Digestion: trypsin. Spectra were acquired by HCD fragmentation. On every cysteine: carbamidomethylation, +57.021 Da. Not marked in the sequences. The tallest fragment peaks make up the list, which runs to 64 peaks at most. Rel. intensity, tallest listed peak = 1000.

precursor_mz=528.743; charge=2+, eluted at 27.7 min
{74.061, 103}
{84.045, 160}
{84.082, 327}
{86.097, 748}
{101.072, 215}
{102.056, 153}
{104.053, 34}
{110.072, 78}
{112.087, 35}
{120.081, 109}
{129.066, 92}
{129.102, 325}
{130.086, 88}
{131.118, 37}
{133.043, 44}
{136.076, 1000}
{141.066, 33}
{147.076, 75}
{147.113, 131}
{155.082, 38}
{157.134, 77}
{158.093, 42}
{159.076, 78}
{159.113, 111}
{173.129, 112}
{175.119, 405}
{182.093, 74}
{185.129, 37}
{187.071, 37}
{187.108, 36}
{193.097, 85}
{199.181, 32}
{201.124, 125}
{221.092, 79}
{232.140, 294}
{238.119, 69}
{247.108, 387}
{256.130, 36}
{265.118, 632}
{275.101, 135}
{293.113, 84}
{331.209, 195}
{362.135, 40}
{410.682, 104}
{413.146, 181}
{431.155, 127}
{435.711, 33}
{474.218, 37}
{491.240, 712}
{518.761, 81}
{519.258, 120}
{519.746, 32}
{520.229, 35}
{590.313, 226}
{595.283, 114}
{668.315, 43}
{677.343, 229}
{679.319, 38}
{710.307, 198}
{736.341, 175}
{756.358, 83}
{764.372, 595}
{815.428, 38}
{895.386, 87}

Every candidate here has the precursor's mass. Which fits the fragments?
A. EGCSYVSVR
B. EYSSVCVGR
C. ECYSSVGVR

Choose B, EYSSVCVGR.

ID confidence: 99%
Ion assignments:
- 84.045: immonium E-H2O
- 102.056: a1
- 112.087: immonium R-NH3
- 133.043: immonium C(cam)
- 136.076: immonium Y
- 158.093: y1-NH3
- 159.113: int. SV-CO
- 175.119: y1
- 187.108: int. SV
- 232.140: y2
- 265.118: a2
- 275.101: b2-H2O
- 293.113: b2
- 331.209: y3
- 362.135: b3-H2O
- 474.218: y4-NH3
- 491.240: y4
- 520.229: prec-NH3^2+
- 590.313: y5
- 677.343: y6
- 764.372: y7